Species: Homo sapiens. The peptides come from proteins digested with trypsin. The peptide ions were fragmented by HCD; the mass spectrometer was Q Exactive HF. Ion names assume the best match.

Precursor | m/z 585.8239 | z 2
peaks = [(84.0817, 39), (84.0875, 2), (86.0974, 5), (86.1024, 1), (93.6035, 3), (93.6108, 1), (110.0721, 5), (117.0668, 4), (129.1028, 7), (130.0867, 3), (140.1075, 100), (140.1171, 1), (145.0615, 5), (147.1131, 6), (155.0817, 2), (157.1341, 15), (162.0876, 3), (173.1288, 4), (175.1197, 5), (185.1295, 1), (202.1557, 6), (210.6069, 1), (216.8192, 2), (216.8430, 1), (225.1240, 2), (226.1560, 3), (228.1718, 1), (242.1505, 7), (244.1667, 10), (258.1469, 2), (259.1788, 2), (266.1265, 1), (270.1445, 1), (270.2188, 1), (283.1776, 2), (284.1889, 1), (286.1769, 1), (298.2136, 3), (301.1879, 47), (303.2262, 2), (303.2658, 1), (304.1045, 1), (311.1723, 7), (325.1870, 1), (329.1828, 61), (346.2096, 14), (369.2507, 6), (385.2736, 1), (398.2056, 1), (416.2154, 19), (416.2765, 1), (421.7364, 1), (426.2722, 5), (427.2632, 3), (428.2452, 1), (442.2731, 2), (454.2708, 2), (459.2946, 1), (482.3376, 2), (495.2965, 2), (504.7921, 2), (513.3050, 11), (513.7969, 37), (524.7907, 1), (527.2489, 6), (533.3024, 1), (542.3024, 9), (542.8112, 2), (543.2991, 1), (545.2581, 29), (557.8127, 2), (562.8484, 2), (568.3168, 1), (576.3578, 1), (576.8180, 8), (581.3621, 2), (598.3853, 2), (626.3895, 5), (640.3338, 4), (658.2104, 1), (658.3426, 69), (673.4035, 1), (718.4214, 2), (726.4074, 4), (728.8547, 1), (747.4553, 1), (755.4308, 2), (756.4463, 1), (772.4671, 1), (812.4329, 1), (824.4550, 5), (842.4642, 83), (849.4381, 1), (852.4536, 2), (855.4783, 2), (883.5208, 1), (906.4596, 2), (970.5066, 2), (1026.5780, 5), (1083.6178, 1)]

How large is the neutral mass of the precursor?
M = (m/z − 1.00728) × 2 = 1169.633 Da.

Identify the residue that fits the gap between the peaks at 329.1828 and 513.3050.
Subtraction gives 184.1222, which matches the residue mass of lysine (K) with propionylation (184.1212).

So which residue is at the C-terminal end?
Lysine (K).

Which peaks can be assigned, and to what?
y_1 147.1131 | y_2 244.1667 | y_3 301.1879 | y_4 416.2154 | y_5 545.2581 | y_6 658.3426 | y_7 842.4642 | y_7++ 421.7364 | y_8 1026.5780 | y_8++ 513.7969 | y_9 1083.6178 | y_9++ 542.3024 | b_2 145.0615 | b_3 329.1828 | b_4 513.3050 | b_5 626.3895 | b_6 755.4308 | y_1-H2O 129.1028 | y_1-NH3 130.0867 | y_2-H2O 226.1560 | y_3-H2O 283.1776 | y_4-H2O 398.2056 | y_5-H2O 527.2489 | y_6-H2O 640.3338 | y_7-H2O 824.4550 | y_8-H2O++ 504.7921 | y_9-H2O++ 533.3024 | b_3-H2O 311.1723 | b_4-H2O 495.2965 | b_7-H2O 852.4536 | a_2 117.0668 | parent-H2O++ 576.8180 | internal GP 155.0817 | internal GK[Propionyl] 242.1505 | internal K[Propionyl]L-CO 270.2188 | internal K[Propionyl]L 298.2136 | internal K[Propionyl]K[Propionyl] 369.2507 | internal GK[Propionyl]K[Propionyl] 426.2722 | internal K[Propionyl]K[Propionyl]L 482.3376 | imm(K-NH3) 84.0817 | imm(L/I) 86.0974

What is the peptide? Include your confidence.
SGK[Propionyl]K[Propionyl]LEDGPK, highly likely, 90%

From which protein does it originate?
Elongation factor 1-alpha 1 (EEF1A1, P68104), residues 383 to 392 (not unique: other genes encoding it, 1).